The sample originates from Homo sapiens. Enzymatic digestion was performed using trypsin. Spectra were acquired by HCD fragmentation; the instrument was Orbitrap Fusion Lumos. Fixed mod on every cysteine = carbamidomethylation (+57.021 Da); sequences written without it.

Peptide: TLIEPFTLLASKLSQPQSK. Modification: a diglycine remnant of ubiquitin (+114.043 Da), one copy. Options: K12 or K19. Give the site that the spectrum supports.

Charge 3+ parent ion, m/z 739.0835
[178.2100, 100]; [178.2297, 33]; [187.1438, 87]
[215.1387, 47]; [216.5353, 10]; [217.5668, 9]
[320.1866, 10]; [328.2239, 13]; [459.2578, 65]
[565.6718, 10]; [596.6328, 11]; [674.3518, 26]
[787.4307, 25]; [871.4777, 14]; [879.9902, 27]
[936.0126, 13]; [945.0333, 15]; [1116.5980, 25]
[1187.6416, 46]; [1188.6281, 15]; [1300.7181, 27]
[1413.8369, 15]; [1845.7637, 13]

A modification at K12 accounts for y4 at 459.2578, y6 at 674.3518 and y7 at 787.4307, whereas one at K19 does not. The site is K12, that is, TLIEPFTLLASK[GG]LSQPQSK.

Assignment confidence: 99%
Peak annotations: 187.1438 a2, 215.1387 b2, 328.2239 b3, 459.2578 y4, 674.3518 y6, 787.4307 y7, 871.4777 y15-NH3 2+, 879.9902 y15 2+, 936.0126 y16-NH3 2+, 1116.5980 y9, 1187.6416 y10, 1300.7181 y11